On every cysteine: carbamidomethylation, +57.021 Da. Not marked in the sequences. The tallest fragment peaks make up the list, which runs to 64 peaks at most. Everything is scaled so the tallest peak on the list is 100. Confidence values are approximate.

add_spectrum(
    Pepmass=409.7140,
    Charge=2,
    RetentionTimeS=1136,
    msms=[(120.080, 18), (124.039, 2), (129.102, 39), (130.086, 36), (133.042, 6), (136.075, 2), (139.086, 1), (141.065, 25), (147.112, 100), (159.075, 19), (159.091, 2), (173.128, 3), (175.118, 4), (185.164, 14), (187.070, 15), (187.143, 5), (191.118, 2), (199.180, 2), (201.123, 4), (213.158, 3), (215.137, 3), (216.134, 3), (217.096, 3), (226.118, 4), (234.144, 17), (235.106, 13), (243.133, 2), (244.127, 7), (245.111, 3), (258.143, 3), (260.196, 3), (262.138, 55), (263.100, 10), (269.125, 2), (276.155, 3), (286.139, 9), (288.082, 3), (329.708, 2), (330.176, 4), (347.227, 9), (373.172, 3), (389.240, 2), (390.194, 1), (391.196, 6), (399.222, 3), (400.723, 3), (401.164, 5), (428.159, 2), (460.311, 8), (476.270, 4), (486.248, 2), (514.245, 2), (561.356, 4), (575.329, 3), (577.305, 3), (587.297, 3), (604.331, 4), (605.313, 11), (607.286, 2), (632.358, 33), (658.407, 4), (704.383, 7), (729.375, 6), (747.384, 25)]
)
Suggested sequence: ADGDLLSK (probable)
Mass error: -5.7 ppm
Matched intensity: 56%
Cleavages seen: 6 of 7
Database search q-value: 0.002
Protein match: Kinesin-like protein (bmk-1, G5ECF4)
Species: Caenorhabditis elegans
Observed mass: 817.413 Da
Fragment ions: 129.102 = y1-18, 130.086 = y1-17, 147.112 = y1, 159.075 = a2, 173.128 = LS-28 internal, 187.070 = b2, 201.123 = LS internal, 216.134 = y2-18, 234.144 = y2, 286.139 = GDL internal, 288.082 = DGD internal, 347.227 = y3, 399.222 = GDLL internal, 401.164 = DGDL internal, 460.311 = y4, 632.358 = y6, 729.375 = y7-18, 747.384 = y7

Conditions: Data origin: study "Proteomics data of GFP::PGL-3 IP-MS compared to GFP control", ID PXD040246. Sample organism: Caenorhabditis elegans. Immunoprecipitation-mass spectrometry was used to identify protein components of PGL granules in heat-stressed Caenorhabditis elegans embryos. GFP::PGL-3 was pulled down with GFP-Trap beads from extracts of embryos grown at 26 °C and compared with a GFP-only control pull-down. Sample details: material: embryos; treatment: heat stress (26 °C); extract: GFP-Trap immunoprecipitation. The protease used was trypsin. The peptide ions were fragmented by HCD; the mass spectrometer was Orbitrap Exploris 480.